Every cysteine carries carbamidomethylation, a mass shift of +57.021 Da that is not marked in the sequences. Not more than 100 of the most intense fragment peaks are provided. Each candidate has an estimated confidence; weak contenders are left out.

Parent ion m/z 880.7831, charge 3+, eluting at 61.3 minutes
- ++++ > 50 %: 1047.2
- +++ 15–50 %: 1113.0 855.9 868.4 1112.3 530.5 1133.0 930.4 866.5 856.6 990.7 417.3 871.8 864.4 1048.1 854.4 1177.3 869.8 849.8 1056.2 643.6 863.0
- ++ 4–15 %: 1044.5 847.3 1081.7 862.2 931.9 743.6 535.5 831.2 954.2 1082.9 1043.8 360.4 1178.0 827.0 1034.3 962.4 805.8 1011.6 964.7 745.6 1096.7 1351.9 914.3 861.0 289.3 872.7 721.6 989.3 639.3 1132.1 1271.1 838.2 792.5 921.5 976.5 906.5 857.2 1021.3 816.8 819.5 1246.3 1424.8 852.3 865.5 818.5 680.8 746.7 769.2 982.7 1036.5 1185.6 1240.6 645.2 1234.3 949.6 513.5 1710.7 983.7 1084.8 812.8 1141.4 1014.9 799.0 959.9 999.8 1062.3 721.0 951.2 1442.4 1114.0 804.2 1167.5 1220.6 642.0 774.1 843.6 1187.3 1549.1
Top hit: SSGQPVTFTDIFGM(+15.99)LIGETLIQNR
Estimated probability: 0.90
Other contenders: none found
Modifications: oxidation on M14
Formula: C116H186N30O38S
Mass error: +0.4 ppm
Cleavages seen: 8 of 23
Protein match: Cytosolic phospholipase A2 (Pla2g4a, P47713)
Position in protein: 284-307
Organism: Mus musculus
Measured neutral mass: 2639.327 Da
Stretches of unproven order: S1-Q4, P5-T9, D10-L15, G17-T19, N23-R24
Annotation: 289.3 [y2], 360.4 [b4], 417.3 [y3], 530.5 [y4], 639.3 [b7-18], 643.6 [y5], 745.6 [y13-18^2], 847.3 [b16-18^2], 855.9 [b16^2], 868.4 [y15^2], 930.4 [y8], 990.7 [b19-18^2], 999.8 [b19^2], 1034.3 [y18-18^2], 1043.8 [y9], 1047.2 [b20-18^2], 1056.2 [b20^2], 1113.0 [b21^2], 1141.4 [y20^2]

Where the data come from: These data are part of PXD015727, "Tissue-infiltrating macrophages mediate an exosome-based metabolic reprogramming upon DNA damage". Species sampled: Mus musculus. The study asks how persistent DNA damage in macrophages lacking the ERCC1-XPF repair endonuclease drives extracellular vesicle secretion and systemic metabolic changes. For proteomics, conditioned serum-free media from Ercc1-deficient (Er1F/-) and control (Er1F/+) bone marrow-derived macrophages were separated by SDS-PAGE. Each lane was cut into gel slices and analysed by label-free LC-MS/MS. Sample conditions: run type: fraction series; material: bone marrow-derived macrophage conditioned medium; medium: serum-free medium; time: 24 hours culture; extract: SDS-PAGE gel slices, in-gel trypsin digest. The proteins were cleaved with trypsin. Instrument: LTQ Orbitrap. Fragment masses are of low resolution, good to about 0.5 m/z.